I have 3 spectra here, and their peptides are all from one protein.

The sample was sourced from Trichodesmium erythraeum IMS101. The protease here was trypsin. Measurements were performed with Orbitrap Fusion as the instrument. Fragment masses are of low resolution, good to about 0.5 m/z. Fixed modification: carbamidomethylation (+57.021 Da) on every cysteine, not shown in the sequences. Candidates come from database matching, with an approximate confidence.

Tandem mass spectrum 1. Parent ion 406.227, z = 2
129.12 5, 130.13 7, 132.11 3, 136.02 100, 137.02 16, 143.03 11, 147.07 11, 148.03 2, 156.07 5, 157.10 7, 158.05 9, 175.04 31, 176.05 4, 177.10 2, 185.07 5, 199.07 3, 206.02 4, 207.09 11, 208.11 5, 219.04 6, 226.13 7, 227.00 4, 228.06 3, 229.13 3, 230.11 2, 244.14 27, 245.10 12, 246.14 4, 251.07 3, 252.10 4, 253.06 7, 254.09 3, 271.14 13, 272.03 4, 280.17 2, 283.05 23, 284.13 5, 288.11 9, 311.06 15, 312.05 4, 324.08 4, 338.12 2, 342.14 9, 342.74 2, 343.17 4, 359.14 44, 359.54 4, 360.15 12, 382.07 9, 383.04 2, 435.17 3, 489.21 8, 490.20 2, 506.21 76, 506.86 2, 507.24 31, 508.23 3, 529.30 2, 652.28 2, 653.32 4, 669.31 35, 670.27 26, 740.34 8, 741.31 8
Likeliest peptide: AAYFALR (99%)
Fragment annotation:
175.04 y1
288.11 y2
359.14 y3
506.21 y4
669.31 y5
740.34 y6
143.03 b2
157.10 y1-18
158.05 y1-17
271.14 y2-17
342.14 y3-17
489.21 y4-17
652.28 y5-17
435.17 b4-18
136.02 Y immonium
490.20 y4-17 isotope

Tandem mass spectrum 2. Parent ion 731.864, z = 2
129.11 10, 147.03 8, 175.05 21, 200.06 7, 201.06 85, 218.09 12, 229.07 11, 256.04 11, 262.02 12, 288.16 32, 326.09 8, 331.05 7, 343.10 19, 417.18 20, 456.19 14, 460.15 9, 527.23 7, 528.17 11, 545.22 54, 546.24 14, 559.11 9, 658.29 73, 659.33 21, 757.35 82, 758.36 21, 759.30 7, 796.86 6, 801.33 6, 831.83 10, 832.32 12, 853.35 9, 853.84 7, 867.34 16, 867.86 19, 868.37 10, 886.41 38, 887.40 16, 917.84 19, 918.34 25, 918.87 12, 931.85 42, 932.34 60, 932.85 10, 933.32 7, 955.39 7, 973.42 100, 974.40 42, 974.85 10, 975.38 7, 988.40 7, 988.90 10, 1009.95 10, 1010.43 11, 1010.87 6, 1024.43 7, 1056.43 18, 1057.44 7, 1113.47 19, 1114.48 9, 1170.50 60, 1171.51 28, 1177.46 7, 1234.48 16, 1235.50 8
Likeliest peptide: DIGGM[Oxidation]SEVIQELR (99%)
Fragment annotation:
175.05 y1
288.16 y2
417.18 y3
545.22 y4
658.29 y5
757.35 y6
886.41 y7
973.42 y8
1177.46 y10
1234.48 y11
229.07 b2
343.10 b4
918.34 b9
527.23 y4-18
528.17 y4-17
955.39 y8-18
326.09 b4-17
559.11 b6-18
201.06 a2
546.24 y4 isotope
659.33 y5 isotope
758.36 y6 isotope
887.40 y7 isotope
974.40 y8 isotope
1235.50 y11 isotope

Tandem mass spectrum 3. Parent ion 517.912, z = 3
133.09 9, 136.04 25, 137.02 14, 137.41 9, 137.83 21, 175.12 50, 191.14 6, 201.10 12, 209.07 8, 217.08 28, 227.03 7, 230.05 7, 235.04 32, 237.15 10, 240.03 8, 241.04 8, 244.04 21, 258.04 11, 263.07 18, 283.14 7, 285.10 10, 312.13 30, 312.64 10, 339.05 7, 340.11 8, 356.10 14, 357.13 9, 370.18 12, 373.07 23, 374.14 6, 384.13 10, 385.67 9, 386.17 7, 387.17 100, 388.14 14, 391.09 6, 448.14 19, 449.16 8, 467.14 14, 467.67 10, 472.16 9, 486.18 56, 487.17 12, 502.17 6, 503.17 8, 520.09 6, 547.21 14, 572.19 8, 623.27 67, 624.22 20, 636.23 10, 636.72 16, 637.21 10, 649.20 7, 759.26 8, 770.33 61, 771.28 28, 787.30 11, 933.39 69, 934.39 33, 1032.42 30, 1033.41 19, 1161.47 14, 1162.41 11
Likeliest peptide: FDQEVYFHVPDR (99%)
Fragment annotation:
175.12 y1
387.17 y3
486.18 y4
623.27 y5
770.33 y6
385.67 y6^2+
933.39 y7
467.14 y7^2+
1032.42 y8
1161.47 y9
263.07 b2
391.09 b3
520.09 b4
370.18 y3-17
572.19 y9-18^2+
636.23 y10-18^2+
373.07 b3-18
502.17 b4-18
503.17 b4-17
235.04 a2
312.13 y5^2+ or y7^3+
136.04 Y immonium
388.14 y3 isotope
487.17 y4 isotope
624.22 y5 isotope
771.28 y6 isotope
934.39 y7 isotope
1033.41 y8 isotope
1162.41 y9 isotope

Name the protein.
Vesicle-fusing ATPase (Tery_2337, Q112L7).

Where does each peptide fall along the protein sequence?
DIGGMSEVIQELR (106-118), FDQEVYFHVPDR (264-275), AAYFALR (319-325).

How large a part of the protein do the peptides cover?
They cover 32 of 639 residues (5%).